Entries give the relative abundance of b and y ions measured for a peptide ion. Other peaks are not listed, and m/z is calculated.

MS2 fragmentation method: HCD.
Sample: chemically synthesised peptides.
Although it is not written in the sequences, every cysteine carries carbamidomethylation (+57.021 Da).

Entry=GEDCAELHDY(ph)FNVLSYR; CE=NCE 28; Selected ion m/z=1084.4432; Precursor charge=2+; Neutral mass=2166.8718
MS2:
175.12  33 [y1]
425.21  65 [y3]
538.30  36 [y4]
662.21  16 [b6]
697.30  40 [y10++]
753.84  18 [y11++]
853.88  19 [y13++]
898.48  14 [y7]
912.35  20 [b8]
933.90  66 [y14++]
991.41  63 [y15++]
1141.51  17 [y8]
1256.53  75 [y9]
1393.59  100 [y10]
1506.68  52 [y11]
1630.59  19 [b13]
1743.67  13 [b14]

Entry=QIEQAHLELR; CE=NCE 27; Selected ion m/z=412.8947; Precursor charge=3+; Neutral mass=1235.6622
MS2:
175.12  26 [y1]
242.15  3 [b2]
288.20  51 [y2]
334.20  59 [y5++]
369.72  49 [y6++]
371.19  5 [b3]
417.25  52 [y3]
433.75  25 [y7++]
498.27  90 [y8++]
530.33  100 [y4]
531.78  2 [b9++]
554.81  16 [y9++]
667.39  43 [y5]
738.43  30 [y6]
866.48  5 [y7]

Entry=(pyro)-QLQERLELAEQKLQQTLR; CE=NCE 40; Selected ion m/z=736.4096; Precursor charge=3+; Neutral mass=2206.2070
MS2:
175.12  53 [y1]
225.12  5 [b2]
288.20  8 [y2]
319.67  6 [b5++]
353.18  40 [b3]
389.25  19 [y3]
440.73  5 [b7++]
443.78  9 [y7++]
517.31  29 [y4]
638.33  27 [b5]
645.37  77 [y5]
751.41  16 [b6]
758.45  100 [y6]
781.93  11 [b13++]
880.45  82 [b7]
886.55  41 [y7]
993.54  40 [b8]
1014.61  14 [y8]
1064.57  37 [b9]
1143.65  7 [y9]
1193.62  50 [b10]
1214.69  7 [y10]
1321.67  18 [b11]

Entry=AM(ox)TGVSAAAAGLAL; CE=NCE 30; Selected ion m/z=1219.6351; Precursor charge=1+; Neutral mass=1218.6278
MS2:
203.14  21 [y2]
377.15  40 [b4]
476.22  62 [b5]
563.25  20 [b6]
634.29  48 [b7]
705.32  100 [b8]
776.36  95 [b9]
847.40  52 [b10]
904.42  93 [b11]
1017.50  36 [b12]
1088.54  18 [b13]